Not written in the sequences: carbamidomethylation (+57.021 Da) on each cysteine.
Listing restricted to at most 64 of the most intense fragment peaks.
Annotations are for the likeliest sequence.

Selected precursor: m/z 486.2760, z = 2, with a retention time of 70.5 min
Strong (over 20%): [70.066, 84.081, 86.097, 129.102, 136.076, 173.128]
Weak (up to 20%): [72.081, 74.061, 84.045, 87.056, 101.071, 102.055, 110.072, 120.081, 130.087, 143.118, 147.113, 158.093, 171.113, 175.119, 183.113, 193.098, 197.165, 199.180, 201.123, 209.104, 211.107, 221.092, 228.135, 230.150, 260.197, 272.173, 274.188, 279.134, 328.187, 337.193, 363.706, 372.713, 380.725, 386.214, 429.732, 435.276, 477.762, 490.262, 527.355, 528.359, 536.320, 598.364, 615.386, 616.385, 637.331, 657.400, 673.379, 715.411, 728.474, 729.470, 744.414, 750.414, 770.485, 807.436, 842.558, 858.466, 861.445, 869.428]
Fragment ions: y1 at 175.119 | y3 at 435.276 | y4 at 536.320 | y5 at 673.379 | y5^2 at 337.193 | y6 at 744.414 | y6^2 at 372.713 | y7 at 858.466 | y7^2 at 429.732 | b2 at 228.135 | y1-NH3 at 158.093 | y5-H2O^2 at 328.187 | y6-H2O^2 at 363.706 | b2-NH3 at 211.107 | precursor-NH3^2 at 477.762 | int AH at 209.104 | immonium T at 74.061 | immonium L/I at 86.097 | immonium N at 87.056 | immonium H at 110.072 | immonium F at 120.081
Best match: LNAHTFLR [near certain, 99%]
Modifications: none
Monoisotopic mass: 970.5348 Da
Mass error: +2.7 ppm
Intensity explained: 43%
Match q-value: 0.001
Residues whose order the peaks leave open: F6-L7

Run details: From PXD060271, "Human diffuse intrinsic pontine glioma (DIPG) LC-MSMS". The biological source of the sample is Homo sapiens. The digesting enzyme was trypsin. Acquisition: HCD on Q Exactive HF.